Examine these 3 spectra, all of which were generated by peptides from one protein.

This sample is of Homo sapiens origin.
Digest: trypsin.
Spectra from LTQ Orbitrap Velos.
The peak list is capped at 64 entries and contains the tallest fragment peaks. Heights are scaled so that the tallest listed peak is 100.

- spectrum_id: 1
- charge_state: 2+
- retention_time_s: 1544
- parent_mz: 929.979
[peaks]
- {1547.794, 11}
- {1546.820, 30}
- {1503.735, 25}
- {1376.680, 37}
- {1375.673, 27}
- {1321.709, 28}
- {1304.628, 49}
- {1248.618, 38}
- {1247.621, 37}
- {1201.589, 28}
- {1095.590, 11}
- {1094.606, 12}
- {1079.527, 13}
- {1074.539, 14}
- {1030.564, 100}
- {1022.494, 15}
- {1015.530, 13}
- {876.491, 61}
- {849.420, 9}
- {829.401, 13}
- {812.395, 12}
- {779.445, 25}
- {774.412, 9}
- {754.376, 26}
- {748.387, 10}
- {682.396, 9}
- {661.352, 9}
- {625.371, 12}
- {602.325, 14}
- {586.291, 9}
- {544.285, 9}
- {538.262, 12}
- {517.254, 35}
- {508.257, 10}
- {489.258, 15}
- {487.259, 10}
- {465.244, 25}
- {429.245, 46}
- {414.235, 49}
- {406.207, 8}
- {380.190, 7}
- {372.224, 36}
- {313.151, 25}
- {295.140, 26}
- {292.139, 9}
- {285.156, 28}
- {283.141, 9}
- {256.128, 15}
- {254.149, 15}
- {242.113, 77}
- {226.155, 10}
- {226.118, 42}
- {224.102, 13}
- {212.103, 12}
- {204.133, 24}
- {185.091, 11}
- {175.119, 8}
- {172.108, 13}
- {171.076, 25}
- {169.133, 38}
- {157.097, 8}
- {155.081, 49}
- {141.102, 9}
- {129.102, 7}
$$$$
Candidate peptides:
1) SPGAPGAPGHPGPPGPVGPAGK - 99%
Assignments:
- y12, 1030.56
- b3, 242.11
- y10, 876.49
- y5, 429.25
- int PGA, 226.12
- y4, 372.22
- int PGAPGH, 517.25
- y18, 1546.82
- a4, 285.16
- y15, 1321.71
- b4-H2O, 295.14
- b4, 313.15
- y9, 779.45
- y2, 204.13
- int GPV, 254.15
- b3-H2O, 224.10
- b10, 829.40
- y7, 625.37
- b7, 538.26
- b2, 185.09
- int PGH, 292.14
- y8, 682.40
- int GAPG, 283.14
- y15++, 661.35
- a2, 157.10
- int PGPPG, 406.21
- int PGAPG, 380.19
- y1-H2O, 129.10

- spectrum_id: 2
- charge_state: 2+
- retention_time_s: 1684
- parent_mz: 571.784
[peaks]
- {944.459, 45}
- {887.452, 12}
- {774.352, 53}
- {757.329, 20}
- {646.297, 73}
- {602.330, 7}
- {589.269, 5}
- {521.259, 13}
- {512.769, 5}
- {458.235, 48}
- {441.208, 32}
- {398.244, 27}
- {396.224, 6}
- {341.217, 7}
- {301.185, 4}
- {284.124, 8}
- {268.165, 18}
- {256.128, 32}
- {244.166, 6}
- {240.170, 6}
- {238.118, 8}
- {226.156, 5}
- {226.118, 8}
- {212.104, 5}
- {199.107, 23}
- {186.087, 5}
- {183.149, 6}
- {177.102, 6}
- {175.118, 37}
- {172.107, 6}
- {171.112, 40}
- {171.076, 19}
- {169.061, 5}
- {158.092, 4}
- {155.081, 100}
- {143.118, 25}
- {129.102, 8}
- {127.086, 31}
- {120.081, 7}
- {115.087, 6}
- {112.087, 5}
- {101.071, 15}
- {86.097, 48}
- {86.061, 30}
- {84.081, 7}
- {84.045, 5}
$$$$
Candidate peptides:
1) TPGLQGMPGER - 99%
Assignments:
- int PG, 155.08
- y6, 646.30
- y7, 774.35
- imm L/I, 86.10
- y4, 458.24
- y9, 944.46
- a2, 171.11
- y1, 175.12
- y4-NH3, 441.21
- b3, 256.13
- int PG-CO, 127.09
- b2, 199.11
- y7-NH3, 757.33
- int PGL, 268.17
- imm Q, 101.07
- y10++, 521.26
- b3-H2O, 238.12
- int PGE, 284.12
- int PGLQ, 396.22
- imm E-H2O, 84.05
- y5, 589.27
- int QG, 186.09
- imm R-NH3, 112.09
- y1-NH3, 158.09

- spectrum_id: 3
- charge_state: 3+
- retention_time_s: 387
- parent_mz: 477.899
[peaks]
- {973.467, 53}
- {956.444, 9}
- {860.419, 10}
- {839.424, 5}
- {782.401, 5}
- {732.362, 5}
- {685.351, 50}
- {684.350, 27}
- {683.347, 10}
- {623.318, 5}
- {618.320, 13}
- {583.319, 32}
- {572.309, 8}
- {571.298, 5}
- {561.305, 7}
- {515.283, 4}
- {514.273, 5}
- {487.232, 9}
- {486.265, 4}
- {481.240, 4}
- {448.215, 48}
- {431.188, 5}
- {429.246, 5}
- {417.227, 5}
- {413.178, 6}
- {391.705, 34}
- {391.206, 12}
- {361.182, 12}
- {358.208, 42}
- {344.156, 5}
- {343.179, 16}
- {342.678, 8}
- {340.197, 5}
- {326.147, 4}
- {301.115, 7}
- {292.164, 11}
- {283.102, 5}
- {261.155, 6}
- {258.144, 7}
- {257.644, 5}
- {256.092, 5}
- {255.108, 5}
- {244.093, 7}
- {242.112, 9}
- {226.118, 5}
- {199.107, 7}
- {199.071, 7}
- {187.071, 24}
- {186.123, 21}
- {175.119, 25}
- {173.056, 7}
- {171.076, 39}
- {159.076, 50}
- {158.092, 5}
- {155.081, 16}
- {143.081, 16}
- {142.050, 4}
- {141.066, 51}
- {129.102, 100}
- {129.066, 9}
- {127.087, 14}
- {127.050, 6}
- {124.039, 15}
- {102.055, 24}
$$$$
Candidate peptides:
1) GESGKP[Oxidation]GANGLSGER - 90%
Assignments:
- y10, 973.47
- a2, 159.08
- y4, 448.22
- y1, 175.12
- imm E, 102.06
- b2, 187.07
- y6, 618.32
- y3, 361.18
- y9, 860.42
- int P[Oxidation]GA, 242.11
- y10-NH3, 956.44
- int GLS, 258.14
- int P[Oxidation]GANG, 413.18
- y13++, 623.32
- y3-NH3, 344.16
- b3-H2O, 256.09
- y1-NH3, 158.09
- y7, 732.36
- y4-NH3, 431.19

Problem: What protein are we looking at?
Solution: Collagen alpha-1(III) chain (COL3A1, P02461).

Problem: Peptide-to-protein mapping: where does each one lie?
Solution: TPGLQGMPGER (721-731), GESGKPGANGLSGER (978-992), SPGAPGAPGHPGPPGPVGPAGK (1039-1060).

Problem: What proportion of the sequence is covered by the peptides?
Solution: 3% of the sequence (48 out of 1466 residues).